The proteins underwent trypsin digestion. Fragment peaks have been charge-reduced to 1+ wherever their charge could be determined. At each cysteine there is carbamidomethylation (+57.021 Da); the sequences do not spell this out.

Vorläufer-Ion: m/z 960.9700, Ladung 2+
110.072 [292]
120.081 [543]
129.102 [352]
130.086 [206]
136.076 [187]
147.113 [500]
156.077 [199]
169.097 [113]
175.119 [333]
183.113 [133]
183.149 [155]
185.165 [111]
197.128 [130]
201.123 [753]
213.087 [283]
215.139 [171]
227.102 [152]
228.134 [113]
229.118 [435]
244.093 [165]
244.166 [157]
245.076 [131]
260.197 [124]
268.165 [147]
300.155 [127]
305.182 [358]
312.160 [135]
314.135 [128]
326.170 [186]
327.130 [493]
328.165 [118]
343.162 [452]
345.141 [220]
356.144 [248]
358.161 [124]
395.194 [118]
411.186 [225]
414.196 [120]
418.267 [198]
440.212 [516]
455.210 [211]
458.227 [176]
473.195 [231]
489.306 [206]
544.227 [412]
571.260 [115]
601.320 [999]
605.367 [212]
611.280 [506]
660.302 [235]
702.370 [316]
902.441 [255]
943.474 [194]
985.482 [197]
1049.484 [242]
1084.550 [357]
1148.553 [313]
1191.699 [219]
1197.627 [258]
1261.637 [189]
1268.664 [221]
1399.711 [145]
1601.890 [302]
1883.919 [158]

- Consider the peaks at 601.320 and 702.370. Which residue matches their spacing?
  The two peaks differ by 101.050; this matches threonine (T), residue mass 101.048.

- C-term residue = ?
  Lysine, symbol K.

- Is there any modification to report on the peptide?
  Yes: deamidation on N1 and oxidation on M10.

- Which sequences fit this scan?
  N(+0.98)GATLMALVM(+15.99)AETPEEVK
P(correct): 98%

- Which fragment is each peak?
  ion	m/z
y1	147.113
y5	601.320
y6	702.370
y8	902.441
y9	1049.484
y10	1148.553
y11	1261.637
b3	244.093
b4	345.141
b5	458.227
b7	660.302
y1-H2O	129.102
y1-NH3	130.086
y9-CH4SO	985.482
y10-CH4SO	1084.550
y13-CH4SO	1399.711
b4-H2O	327.130
b5-H2O	440.212
b6-H2O	571.260
int PEE	356.144
int EEV	358.161

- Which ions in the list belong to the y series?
  y1, y5, y6, y8, y9, y10 and y11.

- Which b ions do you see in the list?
  b3, b4, b5 and b7.

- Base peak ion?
  The signal at m/z 601.320 corresponds to y5, namely the last 5 residues (PEEVK), charge 1+.

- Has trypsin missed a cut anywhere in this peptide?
  Zero missed sites.